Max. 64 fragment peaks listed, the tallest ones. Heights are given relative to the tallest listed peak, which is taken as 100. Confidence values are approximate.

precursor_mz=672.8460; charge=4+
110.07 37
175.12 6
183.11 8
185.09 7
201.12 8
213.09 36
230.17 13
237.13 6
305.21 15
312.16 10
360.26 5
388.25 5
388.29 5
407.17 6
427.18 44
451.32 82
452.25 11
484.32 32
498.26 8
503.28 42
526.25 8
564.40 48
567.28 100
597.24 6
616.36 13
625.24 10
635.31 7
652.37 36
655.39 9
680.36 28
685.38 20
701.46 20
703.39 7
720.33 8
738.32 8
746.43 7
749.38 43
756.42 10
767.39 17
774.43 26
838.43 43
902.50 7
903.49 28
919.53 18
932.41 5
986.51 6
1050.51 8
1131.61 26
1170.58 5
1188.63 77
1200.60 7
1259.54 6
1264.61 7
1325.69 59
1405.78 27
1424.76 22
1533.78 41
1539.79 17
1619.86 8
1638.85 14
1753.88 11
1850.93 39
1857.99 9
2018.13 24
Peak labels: y1 +K(tmtpro) 451.32 | y2 +L 564.40 | y3 +H 701.46 | y4 +W(diox) 919.53 | y6 +PD 1131.61 | y7 +G 1188.63 | y8 +H 1325.69 | y9 +V 1424.76 | y10 +D 1539.79 | y11 +V 1638.85 | y12 +D 1753.88 | y13 +P 1850.93 | b1 +(tmtpro)-M(ox) 452.25 | b2 +D 567.28 | b3 +I 680.36 | b4 +S 767.39 | b5 +A 838.43 | b7 +PD 1050.51 | b9 +VD 1264.61 | y4-NH3 902.50 | b2-CH4SO 503.28 | b3-CH4SO 616.36 | b4-CH4SO 703.39 | b4-H2O 749.38 | b5-CH4SO 774.43 | b7-CH4SO 986.51 | b9-CH4SO 1200.60 | a3 652.37 | internal IS-H2O 183.11 | internal PD-CO 185.09 | internal IS 201.12 | internal PD 213.09 | internal VH 237.13 | internal PDV 312.16 | internal HGPD 407.17 | internal PDVD 427.18 | internal PDVDV 526.25 | immonium H 110.07 | intact tag 305.21
Rank 1: (tmtpro)-M(ox)DISAPDVDVHGPDW(diox)HLK(tmtpro)
Probability correct: 0.90
Monoisotopic mass: 2687.3510 Da
Cleavages seen: 16 of 17
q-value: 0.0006
Protein's organism: Mus musculus
Order not shown by the fragments: P13-D14

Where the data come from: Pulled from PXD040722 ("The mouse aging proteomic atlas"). The analysed material came from Mus musculus. Recorded for this sample: strain: C57BL/6J; genotype: wild type; mixed in run: ages 6, 15, 24 and 30 months. Digestion was done with trypsin. These spectra were measured on Orbitrap Fusion Lumos.